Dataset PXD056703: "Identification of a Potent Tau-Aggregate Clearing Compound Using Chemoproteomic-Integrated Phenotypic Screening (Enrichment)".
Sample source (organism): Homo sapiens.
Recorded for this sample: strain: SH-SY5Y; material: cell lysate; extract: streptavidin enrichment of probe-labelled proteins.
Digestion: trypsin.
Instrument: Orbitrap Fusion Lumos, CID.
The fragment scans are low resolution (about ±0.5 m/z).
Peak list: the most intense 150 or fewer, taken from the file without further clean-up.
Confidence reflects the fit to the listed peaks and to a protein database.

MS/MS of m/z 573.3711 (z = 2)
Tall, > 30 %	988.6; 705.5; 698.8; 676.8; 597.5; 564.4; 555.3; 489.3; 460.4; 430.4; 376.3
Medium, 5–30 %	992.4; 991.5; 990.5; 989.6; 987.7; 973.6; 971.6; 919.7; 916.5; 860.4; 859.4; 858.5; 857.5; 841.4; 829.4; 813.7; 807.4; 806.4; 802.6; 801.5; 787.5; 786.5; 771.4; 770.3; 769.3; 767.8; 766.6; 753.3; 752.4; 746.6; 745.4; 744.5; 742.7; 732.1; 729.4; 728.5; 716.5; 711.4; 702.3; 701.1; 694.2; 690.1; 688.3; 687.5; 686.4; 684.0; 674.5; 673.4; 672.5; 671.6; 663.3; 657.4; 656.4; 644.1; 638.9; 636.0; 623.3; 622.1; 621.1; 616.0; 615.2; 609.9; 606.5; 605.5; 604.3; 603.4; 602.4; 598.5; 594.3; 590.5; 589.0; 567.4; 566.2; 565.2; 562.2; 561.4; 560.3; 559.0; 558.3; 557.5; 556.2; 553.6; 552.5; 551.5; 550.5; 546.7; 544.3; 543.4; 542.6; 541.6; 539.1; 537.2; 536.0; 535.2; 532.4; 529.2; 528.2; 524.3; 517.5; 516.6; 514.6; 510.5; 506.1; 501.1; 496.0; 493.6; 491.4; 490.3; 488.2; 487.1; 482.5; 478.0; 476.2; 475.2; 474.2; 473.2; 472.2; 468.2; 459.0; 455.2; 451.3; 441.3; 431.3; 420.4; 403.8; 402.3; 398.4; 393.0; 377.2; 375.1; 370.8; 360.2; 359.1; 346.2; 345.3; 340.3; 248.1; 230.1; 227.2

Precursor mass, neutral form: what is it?
The m/z less the proton mass (1.00728), all multiplied by 2, is 1144.728 Da.

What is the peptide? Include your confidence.
#1 LLLTTDLK(+229.16) (confidence 0.99)

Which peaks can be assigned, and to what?
564.4  p-H2O(2+)
376.3  y1
489.3  y2
460.4  y6(2+)
705.5  y4
604.3  y3
806.4  y5
524.3  b5-H2O
441.3  b4
657.4  b6
227.2  b2
490.3  y2 isotope
605.5  y3 isotope
340.3  b3
403.8  y5(2+)
807.4  y5 isotope

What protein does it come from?
Nesprin-2 (SYNE2, Q8WXH0), residues 5768 to 5775.